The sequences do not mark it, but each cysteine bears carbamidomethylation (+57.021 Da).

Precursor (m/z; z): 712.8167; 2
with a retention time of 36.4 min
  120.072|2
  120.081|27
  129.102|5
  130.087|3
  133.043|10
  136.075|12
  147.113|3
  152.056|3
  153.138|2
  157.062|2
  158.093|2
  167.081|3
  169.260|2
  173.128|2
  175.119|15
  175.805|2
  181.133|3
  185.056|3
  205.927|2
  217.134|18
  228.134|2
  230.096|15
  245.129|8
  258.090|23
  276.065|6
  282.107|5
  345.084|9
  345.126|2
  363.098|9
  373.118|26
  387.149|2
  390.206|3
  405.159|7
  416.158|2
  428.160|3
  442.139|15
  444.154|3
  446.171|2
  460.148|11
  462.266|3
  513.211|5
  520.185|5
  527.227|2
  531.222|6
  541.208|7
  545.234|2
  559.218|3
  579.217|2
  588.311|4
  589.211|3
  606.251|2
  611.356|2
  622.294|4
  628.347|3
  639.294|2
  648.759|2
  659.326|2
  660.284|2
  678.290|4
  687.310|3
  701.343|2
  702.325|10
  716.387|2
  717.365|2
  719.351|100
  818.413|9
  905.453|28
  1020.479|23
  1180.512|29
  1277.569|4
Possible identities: {"FPCDSVPCSTVR": "99%"}
Mass error: -2.5 ppm; Explained intensity: 77%; Backbone bonds with an ion: 9 of 11; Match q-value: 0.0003; Species: Planoprotostelium fungivorum; Precursor neutral mass: 1423.619 Da; Order not shown by the fragments: S9-V11
Peak annotations: 719.35 [y6]; 1180.51 [y10]; 905.45 [y8]; 120.08 [imm. F]; 373.12 [internal PCD]; 258.09 [internal PC]; 1020.48 [y9]; 217.13 [a2]; 175.12 [y1]; 230.10 [internal PC-CO]; 460.15 [internal PCDS]; 702.33 [y6-NH3]; 133.04 [imm. C(cam)]; 363.10 [internal CDS]; 345.08 [internal CDS-H2O]; 818.41 [y7]; 245.13 [b2]; 405.16 [b3]; 276.07 [internal CD]; 520.19 [b4]; 622.29 [y5]; 1277.57 [y11]; 559.22 [internal PCDSV]; 589.21 [b5-H2O]; 462.27 [y4]; 446.17 [internal PCST]; 701.34 [y6-H2O]; 345.13 [internal PCS]; 387.15 [b3-H2O]; 158.09 [y1-NH3]; 639.29 [y11²⁺]

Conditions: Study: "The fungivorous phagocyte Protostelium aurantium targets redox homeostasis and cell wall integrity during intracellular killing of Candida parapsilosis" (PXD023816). Species listed for the study: Lodderomyces parapsilosis and Planoprotostelium fungivorum. The sample: material: amoeba trophozoite cytoplasmic granules; medium: 2 mM phosphate buffer with Candida parapsilosis as food; extract: 2% acetic acid extract of membrane pellet, 10 kDa concentrated. The peptides come from proteins digested with trypsin. The experiment used Q Exactive HF as its mass spectrometer.